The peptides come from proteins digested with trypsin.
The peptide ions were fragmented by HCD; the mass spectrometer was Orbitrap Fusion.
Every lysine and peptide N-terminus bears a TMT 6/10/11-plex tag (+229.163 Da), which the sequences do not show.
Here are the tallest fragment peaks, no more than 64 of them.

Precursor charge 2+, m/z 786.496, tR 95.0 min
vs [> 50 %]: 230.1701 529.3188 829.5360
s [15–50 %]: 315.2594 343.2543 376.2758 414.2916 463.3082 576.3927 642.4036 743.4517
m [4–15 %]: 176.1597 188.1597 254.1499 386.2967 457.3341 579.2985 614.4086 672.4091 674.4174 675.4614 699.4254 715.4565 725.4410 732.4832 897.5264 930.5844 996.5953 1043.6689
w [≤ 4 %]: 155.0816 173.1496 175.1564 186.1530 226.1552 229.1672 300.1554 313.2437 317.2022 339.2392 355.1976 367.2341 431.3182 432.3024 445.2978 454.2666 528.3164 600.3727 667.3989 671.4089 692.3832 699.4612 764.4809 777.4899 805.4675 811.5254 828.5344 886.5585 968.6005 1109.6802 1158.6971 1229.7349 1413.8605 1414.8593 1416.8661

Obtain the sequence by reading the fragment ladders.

Precursor (2+) at m/z 786.496: neutral mass 1570.977 Da.

With water plus a proton (19.018) as the starting point, the y ladder from the C-terminus reads:
y1 376.2758: +357.2580 = K(+229.16)
y2 463.3082: +87.0324 = S
y3 576.3927: +113.0845 = L/I
y4 675.4614: +99.0687 = V
y5 732.4832: +57.0218 = G
y6 829.5360: +97.0528 = P
y7 930.5844: +101.0484 = T
y8 1043.6689: +113.0845 = L/I
y9 1158.6971: +115.0282 = D
y10 1229.7349: +71.0378 = A
From the last y ion to the intact peptide (MH+): 342.25 = L/I with the terminal +229.16

b series from the N-terminal end, starting value H+ (1.007):
b1 343.2543: +342.2470 = L/I with the terminal +229.16
b2 414.2916: +71.0373 = A
b3 529.3188: +115.0272 = D
b4 642.4036: +113.0848 = L/I
b5 743.4517: +101.0481 = T
b7 897.5264: +154.0747 = a mass that would fit G + P
b8 996.5953: +99.0689 = V
b9 1109.6802: +113.0849 = L/I
Delta (MH+ - H2O - last b): 444.29 = a mass that would fit K(+229.16) + S

Result: LADLTPGVLSK, 1570.970 Da (calculated). These steps cannot tell L from I.

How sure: highly likely, 90%
Matched peaks: 155.0816: internal PG, 230.1701: cleaved tag, 254.1499: internal PGV, 300.1554: internal ADL, 315.2594: a1, 343.2543: b1, 355.1976: internal TPGV, 367.2341: internal PGVL, 376.2758: y1, 386.2967: a2, 414.2916: b2, 445.2978: y2-H2O, 454.2666: internal PGVLS, 463.3082: y2, 529.3188: b3, 576.3927: y3, 614.4086: a4, 642.4036: b4, 675.4614: y4, 715.4565: y5-NH3, 725.4410: b5-H2O, 732.4832: y5, 743.4517: b5, 777.4899: parent-H2O(2+), 811.5254: y6-H2O, 829.5360: y6, 897.5264: b7, 930.5844: y7, 968.6005: a8, 996.5953: b8, 1043.6689: y8, 1109.6802: b9, 1158.6971: y9, 1229.7349: y10